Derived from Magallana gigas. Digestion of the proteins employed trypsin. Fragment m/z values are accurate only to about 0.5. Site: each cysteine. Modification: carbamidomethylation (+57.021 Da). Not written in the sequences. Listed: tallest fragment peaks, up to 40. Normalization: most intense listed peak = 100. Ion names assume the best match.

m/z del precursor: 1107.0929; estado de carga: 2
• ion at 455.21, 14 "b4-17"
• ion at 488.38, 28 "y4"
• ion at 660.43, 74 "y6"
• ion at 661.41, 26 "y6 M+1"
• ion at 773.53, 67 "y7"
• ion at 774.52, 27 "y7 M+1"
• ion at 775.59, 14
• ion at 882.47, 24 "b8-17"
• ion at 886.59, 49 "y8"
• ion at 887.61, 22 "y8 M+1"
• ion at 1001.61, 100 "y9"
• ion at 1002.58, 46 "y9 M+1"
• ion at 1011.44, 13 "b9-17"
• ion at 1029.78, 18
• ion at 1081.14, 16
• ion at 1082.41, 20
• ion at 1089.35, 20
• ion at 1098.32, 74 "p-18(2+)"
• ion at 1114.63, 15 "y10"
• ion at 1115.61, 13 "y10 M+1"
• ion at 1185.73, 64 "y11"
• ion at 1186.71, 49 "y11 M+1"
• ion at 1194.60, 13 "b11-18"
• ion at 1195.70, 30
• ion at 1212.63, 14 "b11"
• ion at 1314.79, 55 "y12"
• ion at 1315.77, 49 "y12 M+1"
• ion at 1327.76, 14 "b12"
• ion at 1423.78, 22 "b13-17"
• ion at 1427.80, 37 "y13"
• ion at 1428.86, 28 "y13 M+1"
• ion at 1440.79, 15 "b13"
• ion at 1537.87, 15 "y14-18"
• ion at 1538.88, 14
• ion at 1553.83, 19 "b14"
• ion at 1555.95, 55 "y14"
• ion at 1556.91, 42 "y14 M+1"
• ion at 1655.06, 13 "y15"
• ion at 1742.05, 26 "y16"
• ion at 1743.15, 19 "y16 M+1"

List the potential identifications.
QEDVSVQLEALDILGDLLSR, probability 90%

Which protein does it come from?
Cullin-associated NEDD8-dissociated protein 1 (CGI_10008933, K1PK85), residues 143 to 162 (not unique: other genes encoding it, 1).

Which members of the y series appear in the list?
y4, y6, y7, y8, y9, y10, y11, y12, y13, y14, y15 and y16.